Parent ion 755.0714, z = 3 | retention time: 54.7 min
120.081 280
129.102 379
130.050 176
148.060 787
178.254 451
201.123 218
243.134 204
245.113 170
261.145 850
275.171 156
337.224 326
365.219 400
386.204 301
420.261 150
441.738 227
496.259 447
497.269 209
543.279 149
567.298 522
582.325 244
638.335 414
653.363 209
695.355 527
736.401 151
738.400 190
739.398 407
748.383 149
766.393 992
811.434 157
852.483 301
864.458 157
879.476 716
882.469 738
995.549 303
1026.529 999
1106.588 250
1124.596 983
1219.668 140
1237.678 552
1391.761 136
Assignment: LSGQPVATGALELPGPLMAAGALE (99%)
Modified residues: none; Formula: C100H167N25O32S; Calculated mass: 2262.1930 Da; Mass error: -0.3 ppm; Matched intensity: 60%; Bond coverage: 12 of 23; Taxon: Homo sapiens
Fragment ions:
120.081 280 none
129.102 379 none
130.050 176 y1-18
148.060 787 y1
178.254 451 none
201.123 218 b2
243.134 204 y2-18
245.113 170 none
261.145 850 y2
275.171 156 none
337.224 326 none
365.219 400 int(LPGP)
386.204 301 b4
420.261 150 none
441.738 227 none
496.259 447 int(PGPLM)
497.269 209 int(PVATGA)
543.279 149 none
567.298 522 int(PGPLMA)
582.325 244 b6
638.335 414 none
653.363 209 b7
695.355 527 none
736.401 151 b8-18
738.400 190 none
739.398 407 none
748.383 149 none
766.393 992 none
811.434 157 b9
852.483 301 none
864.458 157 b10-18
879.476 716 none
882.469 738 b10
995.549 303 b11
1026.529 999 y11
1106.588 250 b12-18
1124.596 983 b12
1219.668 140 b13-18
1237.678 552 b13
1391.761 136 b15

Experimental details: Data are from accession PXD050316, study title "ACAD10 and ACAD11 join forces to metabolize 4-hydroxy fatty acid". Sample organism: Homo sapiens. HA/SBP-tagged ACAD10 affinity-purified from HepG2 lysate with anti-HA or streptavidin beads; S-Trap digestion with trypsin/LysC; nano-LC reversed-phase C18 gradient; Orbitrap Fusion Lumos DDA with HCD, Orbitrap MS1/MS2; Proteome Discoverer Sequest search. Experimental condition: material: cell lysate affinity pull-down; extract: anti-HA pull-down. Peptides were fragmented with HCD and the spectra were recorded on Orbitrap Fusion Lumos.